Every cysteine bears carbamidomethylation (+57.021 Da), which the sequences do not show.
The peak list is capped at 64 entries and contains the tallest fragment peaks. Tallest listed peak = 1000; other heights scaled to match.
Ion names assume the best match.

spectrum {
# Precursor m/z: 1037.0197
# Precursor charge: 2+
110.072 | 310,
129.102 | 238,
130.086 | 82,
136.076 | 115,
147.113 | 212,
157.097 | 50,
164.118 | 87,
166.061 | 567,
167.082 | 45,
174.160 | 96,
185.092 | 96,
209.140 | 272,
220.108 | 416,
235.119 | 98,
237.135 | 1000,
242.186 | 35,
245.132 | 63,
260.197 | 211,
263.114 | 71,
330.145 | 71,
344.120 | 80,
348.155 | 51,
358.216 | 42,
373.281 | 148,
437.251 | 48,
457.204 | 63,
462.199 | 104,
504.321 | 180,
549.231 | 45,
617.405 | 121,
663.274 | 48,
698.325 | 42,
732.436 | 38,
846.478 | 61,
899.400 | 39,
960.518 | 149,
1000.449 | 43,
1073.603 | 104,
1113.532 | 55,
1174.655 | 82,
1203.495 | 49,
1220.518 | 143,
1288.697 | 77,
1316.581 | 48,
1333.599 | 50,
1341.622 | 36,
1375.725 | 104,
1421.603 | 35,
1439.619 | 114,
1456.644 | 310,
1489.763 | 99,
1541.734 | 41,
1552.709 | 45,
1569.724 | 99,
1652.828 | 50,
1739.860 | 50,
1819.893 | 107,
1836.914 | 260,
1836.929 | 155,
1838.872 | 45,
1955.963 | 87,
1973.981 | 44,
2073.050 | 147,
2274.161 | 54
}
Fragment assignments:
110.072: H immonium
129.102: y1-H2O
130.086: y1-NH3
136.076: Y immonium
147.113: y1
157.097: internal PS-CO
167.082: internal PS-H2O
185.092: internal PS
209.140: a2
235.119: internal HP
237.135: b2
242.186: y2-H2O
245.132: internal IM
260.197: y2
330.145: internal PSY-H2O
344.120: internal NND
348.155: internal PSY
358.216: internal IML
373.281: y3
457.204: internal LNND
462.199: internal PSYN
504.321: y4
549.231: internal PSYNS
617.405: y5
663.274: internal PSYNSN
698.325: b6
732.436: y6
846.478: y7
899.400: b8
960.518: y8
1000.449: b9
1073.603: y9
1113.532: b10
1174.655: y10
1288.697: y11
1341.622: b12
1375.725: y12
1439.619: b13-NH3
1456.644: b13
1489.763: y13
1541.734: a14
1552.709: b14-NH3
1569.724: b14
1652.828: y14
1739.860: y15
1819.893: y16-NH3
1836.914: y16
1955.963: y17-H2O
1973.981: y17
2073.050: precursor
Likeliest peptide: VHPSYNSNTLNNDIMLIK 99%
PTMs: none; Chemical formula: C90H145N25O29S; Error: -5.4 ppm; Protein: Serine protease 1 (PRSS1, P00760); Order taken from the database: none

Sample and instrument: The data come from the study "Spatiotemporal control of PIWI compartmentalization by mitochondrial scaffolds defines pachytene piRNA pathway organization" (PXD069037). This one is from Mus musculus. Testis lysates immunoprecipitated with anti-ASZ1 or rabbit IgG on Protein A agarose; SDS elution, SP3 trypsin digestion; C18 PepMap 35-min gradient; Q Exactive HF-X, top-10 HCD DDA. Sample conditions: material: testis; genotype: wild type; time: adult; extract: immunoprecipitate. Digestion enzyme: trypsin. Note that fragments of known charge are reported as if singly charged.